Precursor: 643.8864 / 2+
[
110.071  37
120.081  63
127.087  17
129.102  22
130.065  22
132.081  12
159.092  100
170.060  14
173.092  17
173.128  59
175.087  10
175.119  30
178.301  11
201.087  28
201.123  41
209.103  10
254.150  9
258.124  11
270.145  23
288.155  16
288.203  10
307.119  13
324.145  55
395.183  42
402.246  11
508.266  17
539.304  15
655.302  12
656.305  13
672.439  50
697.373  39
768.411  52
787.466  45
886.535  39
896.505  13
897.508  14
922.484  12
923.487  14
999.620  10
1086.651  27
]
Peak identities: [(175.119, "y1"), (288.203, "y2"), (672.439, "y6"), (787.466, "y7"), (886.535, "y8"), (999.620, "y9"), (1086.651, "y10"), (201.123, "b2"), (288.155, "b3"), (270.145, "b3-H2O"), (173.128, "a2")]
Candidate sequences: {"SLSLVDGTLILR": "confident, 99%"}
PTMs: none | Formula: C57H103N15O18 | Theoretical neutral mass: 1285.7606 Da | Bonds covered: 7 of 11 | Neutral mass: 1285.758 Da | Peptide ends: one end was not made by the enzyme | Order not shown by the fragments: S1-L2, G7-I10

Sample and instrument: Material from Scylla paramamosain was analysed. Proteins were cut into peptides with trypsin. The measurements used Orbitrap Fusion Lumos as the mass spectrometer and HCD for fragmentation.